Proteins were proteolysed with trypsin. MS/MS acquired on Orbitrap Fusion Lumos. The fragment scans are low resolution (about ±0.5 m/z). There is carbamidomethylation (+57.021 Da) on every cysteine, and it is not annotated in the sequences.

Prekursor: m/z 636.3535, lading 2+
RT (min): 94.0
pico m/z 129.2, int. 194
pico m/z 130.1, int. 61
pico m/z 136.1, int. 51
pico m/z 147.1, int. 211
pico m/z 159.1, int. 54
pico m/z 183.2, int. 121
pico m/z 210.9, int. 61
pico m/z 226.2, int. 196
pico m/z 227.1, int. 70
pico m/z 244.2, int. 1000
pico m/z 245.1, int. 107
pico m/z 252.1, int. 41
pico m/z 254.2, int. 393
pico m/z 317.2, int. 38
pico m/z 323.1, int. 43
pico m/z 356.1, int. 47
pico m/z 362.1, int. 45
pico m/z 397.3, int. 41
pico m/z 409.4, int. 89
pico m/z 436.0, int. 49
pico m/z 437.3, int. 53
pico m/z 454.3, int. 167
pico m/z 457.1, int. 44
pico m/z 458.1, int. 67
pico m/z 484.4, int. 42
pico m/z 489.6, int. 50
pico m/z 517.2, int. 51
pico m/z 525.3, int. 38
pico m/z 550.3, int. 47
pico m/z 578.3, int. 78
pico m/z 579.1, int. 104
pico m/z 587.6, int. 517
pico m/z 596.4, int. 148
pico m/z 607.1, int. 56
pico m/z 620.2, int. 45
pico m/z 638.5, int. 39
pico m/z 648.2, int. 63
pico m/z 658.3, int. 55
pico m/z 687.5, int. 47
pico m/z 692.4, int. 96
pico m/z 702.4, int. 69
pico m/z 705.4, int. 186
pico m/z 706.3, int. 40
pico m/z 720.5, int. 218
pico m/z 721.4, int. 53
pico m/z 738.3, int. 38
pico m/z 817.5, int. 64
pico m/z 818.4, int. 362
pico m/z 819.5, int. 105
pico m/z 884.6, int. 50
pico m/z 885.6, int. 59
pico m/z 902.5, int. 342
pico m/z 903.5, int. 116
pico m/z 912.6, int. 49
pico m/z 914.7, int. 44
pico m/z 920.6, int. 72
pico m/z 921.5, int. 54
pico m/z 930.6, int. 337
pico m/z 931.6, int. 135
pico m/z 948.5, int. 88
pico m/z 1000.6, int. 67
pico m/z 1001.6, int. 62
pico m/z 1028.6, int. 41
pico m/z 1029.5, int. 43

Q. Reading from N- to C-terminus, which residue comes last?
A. K, that is, lysine.

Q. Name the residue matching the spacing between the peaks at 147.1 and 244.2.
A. For a gap of 97.1, the match is proline (P), with residue mass 97.1.

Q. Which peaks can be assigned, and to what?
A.
129.2	a1+ or y1-H2O+
147.1	y1+
226.2	a2+ or y2-H2O+
244.2	y2+
254.2	b2+
323.1	b3-H3PO4+
409.4	b8-H3PO4++
454.3	y4+
517.2	b4-H2O+
550.3	b5-H3PO4+
587.6	prec-H3PO4++
648.2	b5+
705.4	b6+
706.3	b6+ iso1
720.5	b7-H3PO4+ or y7-NH3+
817.5	b8-H3PO4+
818.4	b7+
819.5	b7+ iso1
920.6	y9-H3PO4+
921.5	y9-H3PO4+ iso1
930.6	b9-H3PO4+
931.6	b9-H3PO4+ iso1
1028.6	b9+

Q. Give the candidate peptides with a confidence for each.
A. RPS[Phospho]NIGLPLPK
Est. probability: 0.99
Runners-up: none close

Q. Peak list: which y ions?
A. y1, y2 and y4.